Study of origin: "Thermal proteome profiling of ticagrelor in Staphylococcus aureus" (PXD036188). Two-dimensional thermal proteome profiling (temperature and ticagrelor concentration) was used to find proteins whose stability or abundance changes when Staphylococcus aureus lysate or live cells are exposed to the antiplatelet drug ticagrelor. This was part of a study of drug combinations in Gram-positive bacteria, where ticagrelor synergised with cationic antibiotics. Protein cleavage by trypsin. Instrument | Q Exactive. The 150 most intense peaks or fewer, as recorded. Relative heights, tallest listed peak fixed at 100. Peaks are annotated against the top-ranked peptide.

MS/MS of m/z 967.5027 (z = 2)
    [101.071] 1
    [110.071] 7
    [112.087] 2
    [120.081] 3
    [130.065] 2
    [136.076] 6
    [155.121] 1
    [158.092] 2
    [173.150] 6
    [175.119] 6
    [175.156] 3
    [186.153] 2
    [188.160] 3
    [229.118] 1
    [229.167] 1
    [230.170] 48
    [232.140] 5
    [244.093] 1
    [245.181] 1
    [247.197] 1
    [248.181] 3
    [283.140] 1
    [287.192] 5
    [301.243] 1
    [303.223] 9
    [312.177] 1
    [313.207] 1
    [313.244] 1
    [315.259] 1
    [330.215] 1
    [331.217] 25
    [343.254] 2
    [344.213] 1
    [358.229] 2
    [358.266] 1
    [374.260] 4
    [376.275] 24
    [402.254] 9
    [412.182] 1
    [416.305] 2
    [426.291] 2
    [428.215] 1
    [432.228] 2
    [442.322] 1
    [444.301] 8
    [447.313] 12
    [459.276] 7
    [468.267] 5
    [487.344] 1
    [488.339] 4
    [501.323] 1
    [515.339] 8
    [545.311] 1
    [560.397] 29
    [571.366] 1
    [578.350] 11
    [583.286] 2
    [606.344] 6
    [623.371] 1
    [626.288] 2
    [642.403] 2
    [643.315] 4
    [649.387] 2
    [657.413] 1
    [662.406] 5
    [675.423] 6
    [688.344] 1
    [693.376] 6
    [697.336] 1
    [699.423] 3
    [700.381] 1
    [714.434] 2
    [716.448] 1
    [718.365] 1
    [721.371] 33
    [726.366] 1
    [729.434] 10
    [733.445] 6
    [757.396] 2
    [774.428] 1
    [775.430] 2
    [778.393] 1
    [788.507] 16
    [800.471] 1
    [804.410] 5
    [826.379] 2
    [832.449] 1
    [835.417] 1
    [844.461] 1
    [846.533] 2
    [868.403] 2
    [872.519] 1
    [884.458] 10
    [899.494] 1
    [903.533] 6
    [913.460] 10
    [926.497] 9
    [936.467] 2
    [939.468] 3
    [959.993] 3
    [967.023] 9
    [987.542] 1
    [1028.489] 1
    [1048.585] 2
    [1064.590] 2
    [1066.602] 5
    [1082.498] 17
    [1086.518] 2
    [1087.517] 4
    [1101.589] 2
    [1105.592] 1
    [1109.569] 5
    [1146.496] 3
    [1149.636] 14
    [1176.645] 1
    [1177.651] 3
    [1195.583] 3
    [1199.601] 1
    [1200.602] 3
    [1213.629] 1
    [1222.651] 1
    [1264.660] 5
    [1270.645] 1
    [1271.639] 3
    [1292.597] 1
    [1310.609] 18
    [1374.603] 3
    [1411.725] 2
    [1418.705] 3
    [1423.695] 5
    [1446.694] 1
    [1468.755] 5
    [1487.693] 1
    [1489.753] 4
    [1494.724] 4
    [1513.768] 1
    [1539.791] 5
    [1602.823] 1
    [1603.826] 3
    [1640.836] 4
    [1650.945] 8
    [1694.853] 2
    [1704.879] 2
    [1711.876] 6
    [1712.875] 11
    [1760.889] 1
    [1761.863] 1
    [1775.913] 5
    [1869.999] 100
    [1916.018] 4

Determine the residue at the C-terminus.
Lysine, written K.

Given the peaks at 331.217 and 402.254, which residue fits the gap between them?
The residue mass of alanine (A) is 71.037, which matches the gap of 71.037.

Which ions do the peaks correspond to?
y1 +K[TMT6plex] 376.275, y2 +A 447.313, y3 +L 560.397, y4 +D 675.423, y5 +L 788.507, y6 +D 903.533, y7 +Y 1066.602, y8 +M[Oxidation] 1213.629, b1 +[TMT6plex]-T 331.217, b2 +A 402.254, b3 +G 459.276, b4 +F 606.344, b5 +D 721.371, b6 +M[Oxidation] 868.403, b8 +YD 1146.496, b10 +LD 1374.603, b11 +L 1487.693, y1-H2O 358.266, y4-H2O 657.413, y7-H2O 1048.585, y8-CH4SO 1149.636, y9-CH4SO 1264.660, y10-CH4SO 1411.725, y11-CH4SO 1468.755, y12-CH4SO 1539.791, b6-CH4SO 804.410, b8-CH4SO 1082.498, b9-CH4SO 1195.583, b10-CH4SO 1310.609, b11-CH4SO 1423.695, b12-CH4SO 1494.724, a1 303.223, a2 374.260, a4 578.350, a5 693.376, imm(F) 120.081, imm(Y) 136.076, intact tag 230.170

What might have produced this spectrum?
[TMT6plex]-TAGFDM[Oxidation]YDLDLAK[TMT6plex]
How sure: 0.99

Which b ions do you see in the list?
b1, b2, b3, b4, b5, b6, b8, b10 and b11.